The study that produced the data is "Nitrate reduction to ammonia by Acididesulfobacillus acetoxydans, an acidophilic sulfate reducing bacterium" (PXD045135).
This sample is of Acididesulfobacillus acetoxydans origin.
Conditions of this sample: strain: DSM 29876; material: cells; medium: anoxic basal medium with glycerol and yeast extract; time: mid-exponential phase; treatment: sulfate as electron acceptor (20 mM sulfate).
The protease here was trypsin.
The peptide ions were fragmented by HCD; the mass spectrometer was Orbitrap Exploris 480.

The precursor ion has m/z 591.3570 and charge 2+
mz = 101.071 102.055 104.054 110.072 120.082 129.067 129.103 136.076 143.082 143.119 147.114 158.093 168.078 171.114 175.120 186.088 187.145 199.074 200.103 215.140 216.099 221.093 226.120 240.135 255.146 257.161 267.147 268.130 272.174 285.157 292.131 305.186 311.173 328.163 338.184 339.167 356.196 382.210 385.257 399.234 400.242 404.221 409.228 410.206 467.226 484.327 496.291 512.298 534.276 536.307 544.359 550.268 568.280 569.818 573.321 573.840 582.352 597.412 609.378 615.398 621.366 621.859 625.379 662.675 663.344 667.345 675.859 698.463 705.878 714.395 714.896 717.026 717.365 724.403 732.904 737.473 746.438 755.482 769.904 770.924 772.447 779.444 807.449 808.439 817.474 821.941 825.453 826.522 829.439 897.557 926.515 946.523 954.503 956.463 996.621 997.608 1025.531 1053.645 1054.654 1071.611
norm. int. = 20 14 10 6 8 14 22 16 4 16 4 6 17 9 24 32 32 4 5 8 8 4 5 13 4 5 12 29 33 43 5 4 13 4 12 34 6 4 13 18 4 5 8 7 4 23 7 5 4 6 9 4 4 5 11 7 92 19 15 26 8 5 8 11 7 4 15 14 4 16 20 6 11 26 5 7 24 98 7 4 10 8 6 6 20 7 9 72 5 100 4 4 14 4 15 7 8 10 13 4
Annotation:
ion	m/z
y1 +R	175.120
y2 +P	272.174
y3 +I	385.257
y4 +V	484.327
y5 +I	597.412
y6 +T	698.463
y7 +G	755.482
y8 +A	826.522
y9 +A	897.557
y10 +V	996.621
y11 +G	1053.645
b2 +QG	186.088
b3 +V	285.157
b4 +A	356.196
y2-NH3	255.146
y7-H2O	737.473
b2-H2O	168.078
b3-H2O	267.147
b3-NH3	268.130
b4-H2O	338.184
b4-NH3	339.167
b5-NH3	410.206
b6-NH3	467.226
b7-NH3	568.280
b9-H2O	779.444
a1	101.071
a2	158.093
a3	257.161
prec-H2O++	582.352
internal AG	129.067
internal AA	143.082
internal VA-CO	143.119
internal VA	171.114
internal TI-CO	187.145
internal AAG	200.103
internal TI	215.140
y11 isotope	1054.654
Suggested sequence: QGVAAGTIVIPR
Conf.: near certain
Calculated mass: 1180.6928 Da
Mass error: +5.6 ppm
Intensity explained: 61%
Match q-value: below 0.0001
From protein: Phosphomethylpyrimidine synthase (DEACI_0774, A0A8S0WLQ3)
Protein positions: 32-43
Protein's organism: Acididesulfobacillus acetoxydans
Residues the ladder does not order: none
Further peaks fit a co-eluting peptide: RIEPLDTEAMAQIRK [z=3] - y1 147.114, b4 496.291, y4 544.359, b5 609.378, y5 615.398, b6 724.403, y6 746.438, y7 817.474, b7 825.453, y8 946.523, b9 1025.531